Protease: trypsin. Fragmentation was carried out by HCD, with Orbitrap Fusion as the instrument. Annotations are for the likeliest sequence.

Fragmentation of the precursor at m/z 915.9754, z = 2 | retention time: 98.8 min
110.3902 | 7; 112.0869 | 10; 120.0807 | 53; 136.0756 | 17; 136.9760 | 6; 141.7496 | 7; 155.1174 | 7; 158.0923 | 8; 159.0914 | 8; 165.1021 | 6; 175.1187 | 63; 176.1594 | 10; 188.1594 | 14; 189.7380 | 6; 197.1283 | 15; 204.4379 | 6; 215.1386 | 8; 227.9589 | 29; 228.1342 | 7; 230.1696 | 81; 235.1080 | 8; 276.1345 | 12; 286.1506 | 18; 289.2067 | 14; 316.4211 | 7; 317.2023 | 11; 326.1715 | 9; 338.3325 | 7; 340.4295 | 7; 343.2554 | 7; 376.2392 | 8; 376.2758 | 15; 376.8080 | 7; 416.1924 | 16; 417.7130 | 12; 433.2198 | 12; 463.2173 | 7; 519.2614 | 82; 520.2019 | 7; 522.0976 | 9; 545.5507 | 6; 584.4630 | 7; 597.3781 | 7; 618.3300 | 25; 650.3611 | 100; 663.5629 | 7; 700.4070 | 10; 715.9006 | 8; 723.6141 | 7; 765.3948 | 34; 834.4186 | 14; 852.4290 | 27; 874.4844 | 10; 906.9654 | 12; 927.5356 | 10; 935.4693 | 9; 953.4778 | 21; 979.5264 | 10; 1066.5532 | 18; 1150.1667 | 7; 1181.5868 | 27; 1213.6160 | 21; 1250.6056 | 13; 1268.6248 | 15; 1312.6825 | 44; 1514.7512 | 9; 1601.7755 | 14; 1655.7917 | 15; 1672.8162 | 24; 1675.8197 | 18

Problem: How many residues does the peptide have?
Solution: The peptide is 14 residues long.

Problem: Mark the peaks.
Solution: 112.09 [immonium R-NH3], 120.08 [immonium F], 158.09 [y1-NH3], 175.12 [y1], 197.13 [int(TI-H2O)], 215.14 [int(TI)], 230.17 [tag ion], 235.11 [int(FS)], 276.13 [int(FQ)], 286.15 [y2-NH3], 289.21 [a1], 317.20 [b1], 376.24 [a2], 433.22 [y3-NH3], 463.22 [int(DSIF)], 519.26 [b3], 618.33 [b4], 650.36 [y5], 765.39 [b5], 834.42 [b6-H2O], 852.43 [b6], 906.97 [p-H2O++], 935.47 [b7-H2O], 953.48 [b7], 979.53 [y8], 1066.55 [b8], 1181.59 [b9], 1213.62 [y10], 1250.61 [b10-H2O], 1268.62 [b10], 1312.68 [y11], 1514.75 [y13]

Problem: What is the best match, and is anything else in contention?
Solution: (+229.16)-SSDVFSTIDSIFQR
Certainty: very strong

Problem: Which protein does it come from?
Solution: Adenylate kinase 2 (Ak2, Q9U915), residues 219 to 232.

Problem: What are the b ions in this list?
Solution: b1, b3, b4, b5, b6, b7, b8, b9 and b10.

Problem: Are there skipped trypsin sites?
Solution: Zero.

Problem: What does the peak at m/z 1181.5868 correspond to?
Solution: At m/z 1181.5868: b9, corresponding to the first 9 residues (SSDVFSTID), charge 1+.